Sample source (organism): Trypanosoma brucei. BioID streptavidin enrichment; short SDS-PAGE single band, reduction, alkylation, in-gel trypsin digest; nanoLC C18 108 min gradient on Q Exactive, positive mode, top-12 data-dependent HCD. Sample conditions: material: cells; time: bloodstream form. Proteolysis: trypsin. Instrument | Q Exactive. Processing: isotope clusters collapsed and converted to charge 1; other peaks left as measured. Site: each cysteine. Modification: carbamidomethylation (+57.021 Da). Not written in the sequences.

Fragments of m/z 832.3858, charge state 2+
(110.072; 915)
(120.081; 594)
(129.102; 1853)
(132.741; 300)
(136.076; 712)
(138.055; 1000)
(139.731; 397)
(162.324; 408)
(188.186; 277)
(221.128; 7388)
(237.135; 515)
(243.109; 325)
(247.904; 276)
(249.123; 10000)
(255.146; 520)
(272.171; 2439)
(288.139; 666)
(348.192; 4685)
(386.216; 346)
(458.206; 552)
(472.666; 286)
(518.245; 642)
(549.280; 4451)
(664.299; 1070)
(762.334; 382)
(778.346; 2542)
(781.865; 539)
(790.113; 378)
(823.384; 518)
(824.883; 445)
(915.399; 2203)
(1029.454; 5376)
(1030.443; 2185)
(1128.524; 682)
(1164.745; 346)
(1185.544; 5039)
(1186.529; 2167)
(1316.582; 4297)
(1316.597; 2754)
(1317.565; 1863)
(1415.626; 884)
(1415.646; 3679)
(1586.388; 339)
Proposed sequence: TFVMGVNHNDYNPR, probability 99%
Mods: none | Monoisotopic mass: 1662.7573 Da | Mass error: -0.1 ppm | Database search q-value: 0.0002 | Observed mass: 1662.757 Da
Fragment matches:
249.12  b2
221.13  a2
1029.45  y8
1185.54  y10
348.19  b3
549.28  y4
1316.58  y11
1415.65  y12
778.35  y6
272.17  y2
915.40  y7
664.30  y5
110.07  Imm-H
136.08  Imm-Y
1128.52  y9
288.14  int. VMG
518.25  b5-H2O
120.08  Imm-F
458.21  y7++
781.87  y13++
255.15  y2-NH3
823.38  prec-H2O++
386.22  y3